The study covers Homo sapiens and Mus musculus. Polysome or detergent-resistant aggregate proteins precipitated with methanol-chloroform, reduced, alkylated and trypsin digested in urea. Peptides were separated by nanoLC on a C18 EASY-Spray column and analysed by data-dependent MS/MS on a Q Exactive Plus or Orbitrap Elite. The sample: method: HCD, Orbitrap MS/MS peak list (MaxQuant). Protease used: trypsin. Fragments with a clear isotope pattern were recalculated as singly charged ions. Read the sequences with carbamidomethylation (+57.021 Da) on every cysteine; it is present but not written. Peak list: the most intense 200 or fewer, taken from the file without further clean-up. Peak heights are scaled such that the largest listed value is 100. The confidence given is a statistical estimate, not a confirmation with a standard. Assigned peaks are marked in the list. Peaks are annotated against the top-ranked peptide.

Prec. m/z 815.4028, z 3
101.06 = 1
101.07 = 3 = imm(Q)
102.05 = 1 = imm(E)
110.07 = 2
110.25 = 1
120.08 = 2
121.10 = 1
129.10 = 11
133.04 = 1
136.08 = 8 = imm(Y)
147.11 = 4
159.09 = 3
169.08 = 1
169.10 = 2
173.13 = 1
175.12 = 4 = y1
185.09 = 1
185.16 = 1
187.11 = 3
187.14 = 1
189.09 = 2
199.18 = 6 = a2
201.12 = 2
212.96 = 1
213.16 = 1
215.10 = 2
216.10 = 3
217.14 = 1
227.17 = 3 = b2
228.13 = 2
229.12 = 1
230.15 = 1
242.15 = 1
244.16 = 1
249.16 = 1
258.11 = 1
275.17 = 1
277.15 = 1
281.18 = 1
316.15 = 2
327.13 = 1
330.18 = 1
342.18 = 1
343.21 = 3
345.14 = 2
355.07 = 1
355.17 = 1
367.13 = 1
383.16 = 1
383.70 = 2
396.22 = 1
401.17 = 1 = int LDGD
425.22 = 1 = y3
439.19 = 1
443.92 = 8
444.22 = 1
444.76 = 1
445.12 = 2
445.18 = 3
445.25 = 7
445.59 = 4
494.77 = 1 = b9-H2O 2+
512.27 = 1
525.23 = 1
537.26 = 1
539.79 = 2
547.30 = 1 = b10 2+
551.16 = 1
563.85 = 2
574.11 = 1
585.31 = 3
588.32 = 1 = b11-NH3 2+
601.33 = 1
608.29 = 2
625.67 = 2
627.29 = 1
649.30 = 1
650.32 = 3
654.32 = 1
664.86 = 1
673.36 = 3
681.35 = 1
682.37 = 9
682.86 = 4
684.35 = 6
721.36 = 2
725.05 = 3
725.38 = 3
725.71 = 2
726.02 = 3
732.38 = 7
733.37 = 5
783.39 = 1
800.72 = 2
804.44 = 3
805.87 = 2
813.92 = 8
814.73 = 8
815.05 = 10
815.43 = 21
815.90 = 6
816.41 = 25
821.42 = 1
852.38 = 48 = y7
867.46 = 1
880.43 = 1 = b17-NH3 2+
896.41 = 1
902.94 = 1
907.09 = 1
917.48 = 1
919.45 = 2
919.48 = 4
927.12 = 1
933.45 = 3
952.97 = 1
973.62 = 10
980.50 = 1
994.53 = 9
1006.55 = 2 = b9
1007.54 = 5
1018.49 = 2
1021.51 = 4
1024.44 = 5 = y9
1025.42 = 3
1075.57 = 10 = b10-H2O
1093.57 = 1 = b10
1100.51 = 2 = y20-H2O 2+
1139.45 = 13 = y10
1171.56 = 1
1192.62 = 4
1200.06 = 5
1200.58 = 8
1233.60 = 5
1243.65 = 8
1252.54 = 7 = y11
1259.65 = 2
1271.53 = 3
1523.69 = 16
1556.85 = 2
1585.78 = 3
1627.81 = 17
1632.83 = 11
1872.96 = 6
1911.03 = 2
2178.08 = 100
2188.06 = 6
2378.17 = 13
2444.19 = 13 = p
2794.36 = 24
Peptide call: IITKGTQTYSVLDGDPSENYSR (prob. 90%)
Modified residues: none
Chemical formula: C105H166N28O39
Theoretical neutral mass: 2443.1867 Da
Cleavages seen: 9 of 21
Species: Mus musculus
Measured neutral mass: 2443.187 Da